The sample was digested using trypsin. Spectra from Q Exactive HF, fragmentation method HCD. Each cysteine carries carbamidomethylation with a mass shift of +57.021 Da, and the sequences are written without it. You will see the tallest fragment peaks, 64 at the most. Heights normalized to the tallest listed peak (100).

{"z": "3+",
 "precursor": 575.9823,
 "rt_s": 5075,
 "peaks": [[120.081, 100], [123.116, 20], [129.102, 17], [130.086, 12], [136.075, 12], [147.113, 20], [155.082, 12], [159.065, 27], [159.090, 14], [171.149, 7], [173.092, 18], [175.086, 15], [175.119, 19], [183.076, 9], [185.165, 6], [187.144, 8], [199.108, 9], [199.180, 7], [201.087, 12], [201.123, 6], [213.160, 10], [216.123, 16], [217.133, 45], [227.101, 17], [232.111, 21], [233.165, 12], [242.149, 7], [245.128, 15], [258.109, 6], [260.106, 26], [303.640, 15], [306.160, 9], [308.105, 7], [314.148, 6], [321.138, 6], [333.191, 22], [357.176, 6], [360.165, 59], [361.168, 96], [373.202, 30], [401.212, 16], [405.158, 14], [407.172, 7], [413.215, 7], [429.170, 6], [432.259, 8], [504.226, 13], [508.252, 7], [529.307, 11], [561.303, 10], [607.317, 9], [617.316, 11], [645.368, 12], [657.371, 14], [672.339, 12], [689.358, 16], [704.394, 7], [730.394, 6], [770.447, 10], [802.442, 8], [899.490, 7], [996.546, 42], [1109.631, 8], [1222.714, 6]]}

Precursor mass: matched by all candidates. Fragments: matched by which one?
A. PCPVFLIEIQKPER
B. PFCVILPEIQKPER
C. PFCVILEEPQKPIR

Answer: B
Matched b and y ions stand at 6 for A, 14 for B and 9 for C.

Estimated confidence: firm
Peak assignments: 175.119 (y1), 401.212 (y3), 529.307 (y4), 657.371 (y5), 770.447 (y6), 899.490 (y7), 996.546 (y8), 1109.631 (y9), 1222.714 (y10), 245.128 (b2), 405.158 (b3), 504.226 (b4), 617.316 (b5), 730.394 (b6), 217.133 (a2), 407.172 (int(FCV)), 120.081 (immonium F)